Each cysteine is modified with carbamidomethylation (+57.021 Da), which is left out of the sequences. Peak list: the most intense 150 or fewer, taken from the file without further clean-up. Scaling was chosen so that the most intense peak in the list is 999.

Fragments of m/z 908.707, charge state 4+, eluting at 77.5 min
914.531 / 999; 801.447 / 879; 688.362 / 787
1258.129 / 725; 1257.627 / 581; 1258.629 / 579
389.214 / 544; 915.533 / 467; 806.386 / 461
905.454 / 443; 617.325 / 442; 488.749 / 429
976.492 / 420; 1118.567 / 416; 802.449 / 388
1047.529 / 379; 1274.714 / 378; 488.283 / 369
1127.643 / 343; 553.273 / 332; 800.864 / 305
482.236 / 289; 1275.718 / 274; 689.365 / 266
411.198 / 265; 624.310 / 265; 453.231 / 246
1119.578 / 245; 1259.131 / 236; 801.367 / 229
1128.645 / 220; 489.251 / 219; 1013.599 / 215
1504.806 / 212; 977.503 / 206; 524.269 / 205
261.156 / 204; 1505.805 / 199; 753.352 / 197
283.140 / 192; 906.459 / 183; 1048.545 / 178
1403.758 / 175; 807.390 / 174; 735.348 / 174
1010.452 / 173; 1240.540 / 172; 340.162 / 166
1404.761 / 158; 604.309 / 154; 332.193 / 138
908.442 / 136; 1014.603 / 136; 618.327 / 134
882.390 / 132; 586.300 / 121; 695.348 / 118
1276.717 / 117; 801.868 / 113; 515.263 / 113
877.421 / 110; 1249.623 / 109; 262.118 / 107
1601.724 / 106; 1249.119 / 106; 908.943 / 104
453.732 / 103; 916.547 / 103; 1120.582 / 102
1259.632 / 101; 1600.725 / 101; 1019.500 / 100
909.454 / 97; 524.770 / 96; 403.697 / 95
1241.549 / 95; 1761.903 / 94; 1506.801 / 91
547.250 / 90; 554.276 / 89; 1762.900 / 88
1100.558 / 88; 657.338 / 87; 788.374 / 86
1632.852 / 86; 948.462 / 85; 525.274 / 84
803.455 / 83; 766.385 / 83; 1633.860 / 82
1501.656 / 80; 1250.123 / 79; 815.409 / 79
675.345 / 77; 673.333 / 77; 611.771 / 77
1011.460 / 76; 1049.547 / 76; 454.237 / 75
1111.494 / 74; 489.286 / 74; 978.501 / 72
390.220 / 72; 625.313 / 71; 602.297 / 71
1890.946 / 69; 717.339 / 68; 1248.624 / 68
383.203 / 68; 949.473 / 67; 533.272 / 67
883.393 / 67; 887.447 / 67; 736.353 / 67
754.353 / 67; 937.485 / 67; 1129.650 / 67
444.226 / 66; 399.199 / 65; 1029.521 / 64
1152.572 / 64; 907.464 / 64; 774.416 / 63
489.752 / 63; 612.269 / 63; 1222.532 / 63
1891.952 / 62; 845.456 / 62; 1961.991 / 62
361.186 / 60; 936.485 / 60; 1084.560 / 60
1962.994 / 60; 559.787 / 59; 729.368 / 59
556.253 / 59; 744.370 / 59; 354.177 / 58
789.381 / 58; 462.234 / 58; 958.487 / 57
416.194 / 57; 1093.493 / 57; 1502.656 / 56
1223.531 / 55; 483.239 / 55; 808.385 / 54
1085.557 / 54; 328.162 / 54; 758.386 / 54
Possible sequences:
#1 FGVSAAAMAVAAAPGAGGAAAAEEQTEFNVILAEVGANK [confident, 99%]
PTMs: none | Elemental formula: C158H251N43O53S | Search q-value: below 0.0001 | Protein: Large ribosomal subunit protein bL12 (rplL, Q0K605) | Observed mass: 3630.799 Da | Residues whose order the peaks leave open: F1-A5, P14-A21, N38-K39
Assignments: 261.156 [y2], 332.193 [y3], 389.214 [y4], 488.283 [y5], 617.325 [y6], 688.362 [y7], 801.447 [y8], 914.531 [y9], 1013.599 [y10], 1127.643 [y11], 1274.714 [y12], 1403.758 [y13], 1504.806 [y14], 1632.852 [y15], 1761.903 [y16], 1890.946 [y17], 1961.991 [y18], 1257.627 [y26²⁺], 462.234 [b5], 533.272 [b6], 604.309 [b7], 735.348 [b8], 806.386 [b9], 905.454 [b10], 976.492 [b11], 1047.529 [b12], 1118.567 [b13], 1248.624 [y26-H2O²⁺], 444.226 [b5-H2O], 515.263 [b6-H2O], 586.300 [b7-H2O], 717.339 [b8-H2O], 788.374 [b9-H2O], 887.447 [b10-H2O], 958.487 [b11-H2O], 1029.521 [b12-H2O], 1100.558 [b13-H2O], 262.118 [internal FN], 283.140 [internal PGAG], 340.162 [internal PGAGG], 361.186 [internal FNV], 411.198 [internal PGAGGA], 390.220 [y4 isotope], 489.286 [y5 isotope], 618.327 [y6 isotope], 689.365 [y7 isotope], 736.353 [b8 isotope], 789.381 [b9-H2O isotope], 802.449 [y8 isotope], 803.455 [y8 2nd isotope], 807.390 [b9 isotope], 906.459 [b10 isotope], 907.464 [b10 2nd isotope], 915.533 [y9 isotope], 977.503 [b11 isotope], 978.501 [b11 2nd isotope], 1014.603 [y10 isotope], 1119.578 [b13 isotope], 1120.582 [b13 2nd isotope], 1128.645 [y11 isotope], 1129.650 [y11 2nd isotope], 1249.119 [y26-H2O²⁺ isotope], 1249.623 [y26-H2O²⁺ 2nd isotope], 1250.123 [y26-H2O²⁺ 3rd isotope], 1258.129 [y26²⁺ isotope], 1258.629 [y26²⁺ 2nd isotope], 1259.131 [y26²⁺ 3rd isotope], 1275.718 [y12 isotope], 1276.717 [y12 2nd isotope], 1404.761 [y13 isotope], 1505.805 [y14 isotope], 1506.801 [y14 2nd isotope], 1633.860 [y15 isotope], 1762.900 [y16 isotope], 1891.952 [y17 isotope], 1962.994 [y18 isotope]

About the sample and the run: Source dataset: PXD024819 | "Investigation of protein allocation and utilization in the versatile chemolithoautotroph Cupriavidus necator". The specimen is from Cupriavidus necator H16. Sample conditions: strain: H16 (DSM 428); genome: GCA_000009285.2; material: whole cells; setting: chemostat steady state; medium: minimal medium, ammonium limitation (fructose carbon source); dilution rate: 0.25 per hour. The proteins underwent trypsin digestion. Fragmentation was carried out by HCD, with Q Exactive HF as the instrument.